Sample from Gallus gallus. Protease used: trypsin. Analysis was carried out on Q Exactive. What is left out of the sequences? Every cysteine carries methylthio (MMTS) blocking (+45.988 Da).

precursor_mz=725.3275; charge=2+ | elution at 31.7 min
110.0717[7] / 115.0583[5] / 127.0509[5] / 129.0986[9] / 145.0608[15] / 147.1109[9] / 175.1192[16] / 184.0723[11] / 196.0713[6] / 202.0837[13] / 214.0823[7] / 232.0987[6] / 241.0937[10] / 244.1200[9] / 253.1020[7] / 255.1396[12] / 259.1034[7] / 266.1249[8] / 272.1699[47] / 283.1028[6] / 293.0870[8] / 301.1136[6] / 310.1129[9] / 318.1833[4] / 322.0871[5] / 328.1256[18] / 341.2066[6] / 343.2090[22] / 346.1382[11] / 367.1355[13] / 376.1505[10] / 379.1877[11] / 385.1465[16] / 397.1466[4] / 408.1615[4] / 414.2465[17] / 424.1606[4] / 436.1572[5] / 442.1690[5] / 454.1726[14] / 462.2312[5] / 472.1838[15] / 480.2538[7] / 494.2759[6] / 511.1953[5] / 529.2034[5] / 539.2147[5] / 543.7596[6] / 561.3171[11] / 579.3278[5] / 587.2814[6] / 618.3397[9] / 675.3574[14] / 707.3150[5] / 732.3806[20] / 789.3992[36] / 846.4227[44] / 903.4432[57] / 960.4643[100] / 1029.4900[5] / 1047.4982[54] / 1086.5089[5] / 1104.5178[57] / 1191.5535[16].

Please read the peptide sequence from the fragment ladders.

Precursor record: m/z 725.3275 | charge 2+ | neutral mass 1448.640 Da.

Stepping through the y ions from the C-terminus, beginning from water plus a proton (19.018):
y1 175.1192: +156.1014 = R
y2 272.1699: +97.0507 = P
y3 343.2090: +71.0391 = A
y4 414.2465: +71.0375 = A
y5 561.3171: +147.0706 = F
y6 618.3397: +57.0226 = G
y7 675.3574: +57.0177 = G
y8 732.3806: +57.0232 = G
y9 789.3992: +57.0186 = G
y10 846.4227: +57.0235 = G
y11 903.4432: +57.0205 = G
y12 960.4643: +57.0211 = G
y13 1047.4982: +87.0339 = S
y14 1104.5178: +57.0196 = G
y15 1191.5535: +87.0357 = S
What remains between the final y ion and the whole peptide (MH+)? 258.09 = tentatively E + E

Stepping through the b ions from the N-terminus, beginning from a proton (1.007):
b? 202.0837: +201.0764 = possibly N + S (order not shown)
b? 259.1034: +57.0197 = G
b? 346.1382: +87.0348 = S

What the steps support is [201.0764 Da]GSGSGGGGGGGFAAPR; they leave the rest open.

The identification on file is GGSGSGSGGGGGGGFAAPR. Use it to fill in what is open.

The gap of 201.0764 is GGS, calculated 201.075.
Its calculated mass is 1448.639 Da, and the precursor gives 1448.640.

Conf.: 99%
Ion assignments: 960.4643 [y12], 903.4432 [y11], 1104.5178 [y14], 1047.4982 [y13], 272.1699 [y2], 846.4227 [y10], 789.3992 [y9], 343.2090 [y3], 732.3806 [y8], 328.1256 [b5-H2O], 414.2465 [y4], 1191.5535 [y15], 385.1465 [b6-H2O], 175.1192 [y1], 472.1838 [b7-H2O], 145.0608 [internal-GS], 675.3574 [y7], 202.0837 [b3], 561.3171 [y5], 346.1382 [b5], 184.0723 [b3-H2O], 241.0937 [b4-H2O], 618.3397 [y6], 259.1034 [b4], 543.7596 [y14-H2O²⁺], 529.2034 [b8-H2O], 127.0509 [internal-GS-H2O], 1086.5089 [y14-H2O], 1029.4900 [y13-H2O]